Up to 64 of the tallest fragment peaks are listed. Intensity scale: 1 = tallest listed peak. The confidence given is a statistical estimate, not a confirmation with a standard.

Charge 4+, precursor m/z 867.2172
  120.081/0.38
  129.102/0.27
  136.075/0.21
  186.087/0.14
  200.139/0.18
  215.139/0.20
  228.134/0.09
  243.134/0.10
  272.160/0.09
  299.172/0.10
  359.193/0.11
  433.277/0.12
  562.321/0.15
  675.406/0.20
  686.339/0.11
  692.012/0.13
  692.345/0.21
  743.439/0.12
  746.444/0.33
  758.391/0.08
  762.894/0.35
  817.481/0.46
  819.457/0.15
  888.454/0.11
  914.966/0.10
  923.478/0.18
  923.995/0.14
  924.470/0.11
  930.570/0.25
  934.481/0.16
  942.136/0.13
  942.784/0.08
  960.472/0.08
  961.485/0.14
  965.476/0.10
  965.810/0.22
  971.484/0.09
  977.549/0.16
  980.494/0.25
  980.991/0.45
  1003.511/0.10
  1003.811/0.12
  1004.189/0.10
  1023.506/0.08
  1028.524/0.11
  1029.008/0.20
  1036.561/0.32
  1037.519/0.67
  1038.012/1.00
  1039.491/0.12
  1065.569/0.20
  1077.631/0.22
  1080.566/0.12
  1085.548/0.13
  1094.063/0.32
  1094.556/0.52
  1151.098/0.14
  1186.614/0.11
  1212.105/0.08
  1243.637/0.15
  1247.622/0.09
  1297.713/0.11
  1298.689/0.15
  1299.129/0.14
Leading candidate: TGISPELFQRVGSILTELPDSFTPHPTLEKR [good]
Elemental formula: C156H249N41O48; Precursor error: +2.7 ppm; Share of listed intensity explained: 17%; Bonds covered: 8 of 30; Protein: oxoglutarate dehydrogenase (succinyl-transferring) (Amuc_1693, B2UM67); Order not fixed by the main ion series: T1-I3, E6-L7, F8-L15, T16-L18, P19-T23, P24-H25, P26-R31
Fragment annotation:
m/z 743.439: y6+
m/z 977.549: y8+
m/z 762.894: y13++
m/z 934.481: y16++
m/z 923.478: y24+++
m/z 1004.189: y26+++
m/z 1036.561: y27+++
m/z 1065.569: y28+++
m/z 272.160: b3+
m/z 359.193: b4+
m/z 120.081: imm(F)

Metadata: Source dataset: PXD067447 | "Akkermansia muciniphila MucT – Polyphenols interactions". The sample comes from Akkermansia muciniphila ATCC BAA-835. Protease for the digest: trypsin. Precursors were fragmented using HCD; instrument: Orbitrap Exploris 480.